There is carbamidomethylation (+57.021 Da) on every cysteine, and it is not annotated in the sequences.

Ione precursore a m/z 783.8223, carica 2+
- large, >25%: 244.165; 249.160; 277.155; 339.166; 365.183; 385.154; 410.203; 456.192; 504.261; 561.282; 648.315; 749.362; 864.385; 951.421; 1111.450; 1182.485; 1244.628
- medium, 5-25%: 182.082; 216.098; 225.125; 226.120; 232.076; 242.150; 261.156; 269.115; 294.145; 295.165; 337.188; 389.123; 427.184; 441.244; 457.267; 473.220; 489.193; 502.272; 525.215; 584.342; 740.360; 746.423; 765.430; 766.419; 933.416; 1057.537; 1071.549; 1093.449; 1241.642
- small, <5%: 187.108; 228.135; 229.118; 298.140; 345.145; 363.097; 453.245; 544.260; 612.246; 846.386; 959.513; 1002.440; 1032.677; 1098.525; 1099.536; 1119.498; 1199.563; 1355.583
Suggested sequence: [Gln->pyro-Glu]-QLCACSDTSGPTMR
ID confidence: 99%
Not ruled out: none close
Molecular formula: C60H99N19O24S3
Theoretical neutral mass: 1565.6272 Da
Cleavages seen: 9 of 13
Organism: Homo sapiens
Neutral mass: 1565.630 Da
Order not shown by the fragments: Q1-L2, P11-R14
Annotated peaks:
  225.125 b2
  232.076 internal-CA
  363.097 internal-CSD
  385.154 b3
  456.192 b4
  504.261 y4
  544.260 y5-NH3
  561.282 y5
  648.315 y6
  749.362 y7
  846.386 y8-H2O
  864.385 y8
  933.416 y9-H2O
  951.421 y9
  1093.449 y10-H2O
  1111.450 y10
  1182.485 y11

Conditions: Source species: Homo sapiens. Acquired with HCD fragmentation.